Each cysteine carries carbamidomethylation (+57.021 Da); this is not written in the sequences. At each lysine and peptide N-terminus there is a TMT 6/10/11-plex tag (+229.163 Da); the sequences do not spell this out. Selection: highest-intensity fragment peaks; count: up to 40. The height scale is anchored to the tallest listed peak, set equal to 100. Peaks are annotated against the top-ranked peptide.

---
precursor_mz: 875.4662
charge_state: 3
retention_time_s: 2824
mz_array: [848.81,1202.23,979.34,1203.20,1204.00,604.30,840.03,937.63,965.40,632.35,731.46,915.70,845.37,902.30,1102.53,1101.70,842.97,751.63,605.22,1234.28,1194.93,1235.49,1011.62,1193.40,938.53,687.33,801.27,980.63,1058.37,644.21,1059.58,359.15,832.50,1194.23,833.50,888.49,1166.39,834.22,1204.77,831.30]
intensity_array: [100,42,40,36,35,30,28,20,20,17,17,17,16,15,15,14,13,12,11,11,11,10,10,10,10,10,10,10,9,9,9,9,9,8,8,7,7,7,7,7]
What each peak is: 604.30 -> y6, 359.15 -> b1 +E, 632.35 -> b4 +SSV, 731.46 -> b5 +V, 832.50 -> b6 +T, 845.37 -> b12²⁺, 902.30 -> b13²⁺ +N, 937.63 -> b14²⁺ +A, 605.22 -> y6 iso1
Suggested sequence: ESSVVTQVTNGKNAM[+15.9949]PAFGGR 90%
Modified residues: oxidation on M15; Chemical formula: C106[13C]8H188N30[15N]2O36S; Monoisotopic mass: 2623.3794 Da; Precursor error: -1.0 ppm; Cleavages seen: 8 of 20; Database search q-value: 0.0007; Precursor neutral mass: 2623.377 Da; Residues whose order the peaks leave open: S2-V4, Q7-K12, P16-R21

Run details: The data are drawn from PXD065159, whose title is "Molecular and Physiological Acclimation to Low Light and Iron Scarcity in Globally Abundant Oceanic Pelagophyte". In terms of species, the sample is from Pelagomonas calceolata. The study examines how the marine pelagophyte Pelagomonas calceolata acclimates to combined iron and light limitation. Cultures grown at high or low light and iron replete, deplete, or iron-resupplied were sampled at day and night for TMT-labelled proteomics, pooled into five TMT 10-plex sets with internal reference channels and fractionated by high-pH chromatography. Sample conditions: strain: CCMP1756; material: cells; medium: Aquil synthetic seawater; mixed conditions: iron replete, deplete and resupply at high and low light, day and night, plus pooled reference; fraction: 3. Proteins were cut into peptides with trypsin. How were the spectra acquired? On LTQ Orbitrap Velos, using CID. MS2 resolution: low (0.5 m/z tolerance).